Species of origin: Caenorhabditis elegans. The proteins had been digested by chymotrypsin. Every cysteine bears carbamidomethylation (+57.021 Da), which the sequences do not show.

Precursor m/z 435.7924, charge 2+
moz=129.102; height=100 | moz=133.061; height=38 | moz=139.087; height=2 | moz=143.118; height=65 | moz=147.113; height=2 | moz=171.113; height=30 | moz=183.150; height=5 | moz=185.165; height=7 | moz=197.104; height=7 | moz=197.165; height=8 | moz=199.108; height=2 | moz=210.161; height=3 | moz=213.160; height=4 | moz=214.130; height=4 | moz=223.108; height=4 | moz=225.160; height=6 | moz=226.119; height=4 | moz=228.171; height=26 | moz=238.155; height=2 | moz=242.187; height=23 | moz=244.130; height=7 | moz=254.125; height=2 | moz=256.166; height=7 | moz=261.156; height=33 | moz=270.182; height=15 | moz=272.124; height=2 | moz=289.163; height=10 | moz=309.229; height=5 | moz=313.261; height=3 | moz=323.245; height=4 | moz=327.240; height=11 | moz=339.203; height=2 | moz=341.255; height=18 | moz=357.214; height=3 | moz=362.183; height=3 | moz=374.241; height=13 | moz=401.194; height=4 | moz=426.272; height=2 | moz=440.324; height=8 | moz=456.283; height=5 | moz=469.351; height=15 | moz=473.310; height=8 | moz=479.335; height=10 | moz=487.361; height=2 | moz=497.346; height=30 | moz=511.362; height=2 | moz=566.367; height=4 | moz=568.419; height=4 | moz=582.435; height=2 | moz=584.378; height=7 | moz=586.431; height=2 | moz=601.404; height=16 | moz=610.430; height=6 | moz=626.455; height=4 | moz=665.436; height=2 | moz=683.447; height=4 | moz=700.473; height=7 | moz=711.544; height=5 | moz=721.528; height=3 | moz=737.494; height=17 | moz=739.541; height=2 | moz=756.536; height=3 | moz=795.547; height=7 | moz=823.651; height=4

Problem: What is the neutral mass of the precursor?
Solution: Mass (neutral) 869.570 Da, computed as (m/z − 1.00728) × 2.

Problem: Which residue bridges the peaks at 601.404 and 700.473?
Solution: The peaks are 99.069 apart, matching valine (V) with residue mass 99.068.

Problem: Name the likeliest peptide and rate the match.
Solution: GLVKVIKN
Confidence: 0.99

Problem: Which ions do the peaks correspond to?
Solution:
y(1) +N 133.061
y(2) +K 261.156
y(3) +I 374.241
y(4) +V 473.310
y(5) +K 601.404
y(6) +V 700.473
b(2) +GL 171.113
b(3) +V 270.182
b(5) +KV 497.346
b(6) +I 610.430
y(2)-NH3 244.130
y(3)-NH3 357.214
y(4)-NH3 456.283
y(5)-NH3 584.378
y(6)-NH3 683.447
b(5)-H2O 479.335
a(2) 143.118
a(3) 242.187
a(5) 469.351
a(6) 582.435
internal LV-CO 185.165
internal LV 213.160
internal VK 228.171
internal VKV 327.240
internal LVK 341.255
internal LVKV 440.324

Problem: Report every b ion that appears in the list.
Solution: b2, b3, b5 and b6.

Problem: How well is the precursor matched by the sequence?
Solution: m/z calculated: 435.7922. Resulting error: +0.5 ppm.

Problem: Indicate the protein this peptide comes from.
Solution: Large ribosomal subunit protein uL18 (rpl-5, P49405), residues 2 to 9.